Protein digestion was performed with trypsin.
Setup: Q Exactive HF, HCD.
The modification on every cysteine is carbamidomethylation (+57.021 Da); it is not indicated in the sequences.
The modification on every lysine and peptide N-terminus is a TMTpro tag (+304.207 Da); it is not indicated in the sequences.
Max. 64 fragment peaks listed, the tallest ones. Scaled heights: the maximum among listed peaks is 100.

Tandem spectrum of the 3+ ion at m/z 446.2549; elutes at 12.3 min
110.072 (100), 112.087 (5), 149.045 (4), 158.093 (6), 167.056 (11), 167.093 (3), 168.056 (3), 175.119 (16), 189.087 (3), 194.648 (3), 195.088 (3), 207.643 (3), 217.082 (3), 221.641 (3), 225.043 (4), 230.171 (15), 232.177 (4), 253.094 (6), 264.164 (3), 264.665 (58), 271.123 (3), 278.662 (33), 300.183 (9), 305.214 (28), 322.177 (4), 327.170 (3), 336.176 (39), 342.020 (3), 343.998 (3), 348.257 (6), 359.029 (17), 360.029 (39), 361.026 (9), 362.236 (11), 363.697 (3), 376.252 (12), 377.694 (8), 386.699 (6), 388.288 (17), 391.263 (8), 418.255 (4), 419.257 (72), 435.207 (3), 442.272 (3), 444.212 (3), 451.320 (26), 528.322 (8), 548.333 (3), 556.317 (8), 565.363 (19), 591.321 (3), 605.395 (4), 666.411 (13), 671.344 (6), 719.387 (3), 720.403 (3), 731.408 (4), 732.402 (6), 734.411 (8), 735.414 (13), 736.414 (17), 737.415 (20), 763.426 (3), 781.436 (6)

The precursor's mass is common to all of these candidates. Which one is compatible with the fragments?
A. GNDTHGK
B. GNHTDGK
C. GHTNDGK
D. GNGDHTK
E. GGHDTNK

Which one? E, GGHDTNK. Matched b and y ions by option: 2 for A, 2 for B, 3 for C, 2 for D and 11 for E.

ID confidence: 99%
Matched peaks: y1 +K at 451.320 | y2 +N at 565.363 | y3 +T at 666.411 | y4 +D at 781.436 | b1 +G at 362.236 | b2 +G at 419.257 | b3 +H at 556.317 | b3^2 at 278.662 | b4 +D at 671.344 | b4^2 at 336.176 | b5^2 +T at 386.699 | y2-17 at 548.333 | y4-18 at 763.426 | b4-18^2 at 327.170 | b5-18^2 at 377.694 | b6-17^2 at 435.207 | a2 at 391.263 | a3 at 528.322 | internal-GH-28 at 167.093 | internal-DT-28 at 189.087 | internal-GH at 195.088 | internal-DT at 217.082 | internal-HD at 253.094 | immonium H at 110.072 | tag ion at 305.214